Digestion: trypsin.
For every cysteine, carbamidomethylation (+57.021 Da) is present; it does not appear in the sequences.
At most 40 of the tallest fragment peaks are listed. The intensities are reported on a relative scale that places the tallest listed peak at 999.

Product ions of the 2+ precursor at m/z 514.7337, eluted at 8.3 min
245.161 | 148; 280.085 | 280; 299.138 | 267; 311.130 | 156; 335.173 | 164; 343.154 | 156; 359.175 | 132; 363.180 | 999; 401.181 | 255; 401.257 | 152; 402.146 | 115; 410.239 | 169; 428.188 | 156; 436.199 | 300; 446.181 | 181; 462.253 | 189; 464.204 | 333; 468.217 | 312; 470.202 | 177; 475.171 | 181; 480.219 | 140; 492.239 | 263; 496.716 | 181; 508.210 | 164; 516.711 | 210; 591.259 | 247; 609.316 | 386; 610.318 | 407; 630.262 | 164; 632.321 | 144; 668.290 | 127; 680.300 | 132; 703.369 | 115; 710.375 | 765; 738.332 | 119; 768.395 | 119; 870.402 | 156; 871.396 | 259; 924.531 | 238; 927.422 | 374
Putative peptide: TGCTFVSEK (high)
PTMs: only the fixed ones; Theoretical neutral mass: 1027.4644 Da; Intensity explained: 31%; Bonds covered: 6 of 8; Precursor neutral mass: 1027.453 Da; Stretches of unproven order: S7-K9
Peak identities:
245.161 | 148 unknown; 280.085 | 280 unknown; 299.138 | 267 unknown; 311.130 | 156 unknown; 335.173 | 164 unknown; 343.154 | 156 unknown; 359.175 | 132 unknown; 363.180 | 999 y3; 401.181 | 255 unknown; 401.257 | 152 unknown; 402.146 | 115 b4-H2O; 410.239 | 169 unknown; 428.188 | 156 unknown; 436.199 | 300 unknown; 446.181 | 181 unknown; 462.253 | 189 y4; 464.204 | 333 unknown; 468.217 | 312 unknown; 470.202 | 177 unknown; 475.171 | 181 unknown; 480.219 | 140 unknown; 492.239 | 263 unknown; 496.716 | 181 unknown; 508.210 | 164 unknown; 516.711 | 210 unknown; 591.259 | 247 unknown; 609.316 | 386 y5; 610.318 | 407 unknown; 630.262 | 164 unknown; 632.321 | 144 unknown; 668.290 | 127 unknown; 680.300 | 132 unknown; 703.369 | 115 unknown; 710.375 | 765 y6; 738.332 | 119 unknown; 768.395 | 119 unknown; 870.402 | 156 y7; 871.396 | 259 unknown; 924.531 | 238 unknown; 927.422 | 374 y8